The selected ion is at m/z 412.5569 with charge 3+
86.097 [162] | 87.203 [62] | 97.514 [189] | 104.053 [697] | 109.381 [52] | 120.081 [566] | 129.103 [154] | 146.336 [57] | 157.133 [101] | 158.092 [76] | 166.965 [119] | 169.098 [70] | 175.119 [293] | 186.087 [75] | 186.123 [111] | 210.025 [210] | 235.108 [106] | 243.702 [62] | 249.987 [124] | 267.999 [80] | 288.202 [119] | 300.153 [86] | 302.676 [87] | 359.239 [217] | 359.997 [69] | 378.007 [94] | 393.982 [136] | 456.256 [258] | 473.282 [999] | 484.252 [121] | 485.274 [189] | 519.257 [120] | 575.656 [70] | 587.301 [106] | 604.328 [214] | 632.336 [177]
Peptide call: GKAIDFMNALR 99%
PTMs: none; Molecular formula: C54H90N16O15S; Mass error: -0.3 ppm; Explained intensity: 69%; Backbone bonds with an ion: 7 of 10; Measured neutral mass: 1234.649 Da; Stretches of unproven order: G1-K2, A3-D5
Annotation: y1+ at 175.119; y2+ at 288.202; y3+ at 359.239; y4+ at 473.282; y5+ at 604.328; b2+ at 186.123; b5+ at 485.274; b6+ at 632.336; y1-NH3+ at 158.092; y4-NH3+ at 456.256; y5-NH3+ at 587.301; b2-NH3+ at 169.098; b3-H2O++ at 120.081; internal NA at 186.087; internal AID at 300.153; Imm-L/I at 86.097; Imm-M at 104.053

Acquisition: The study's record names Leishmania tarentolae and Trypanosoma cruzi cruzi. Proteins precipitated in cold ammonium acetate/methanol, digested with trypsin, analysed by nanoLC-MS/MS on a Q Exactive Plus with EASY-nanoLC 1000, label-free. The proteins had been digested by trypsin.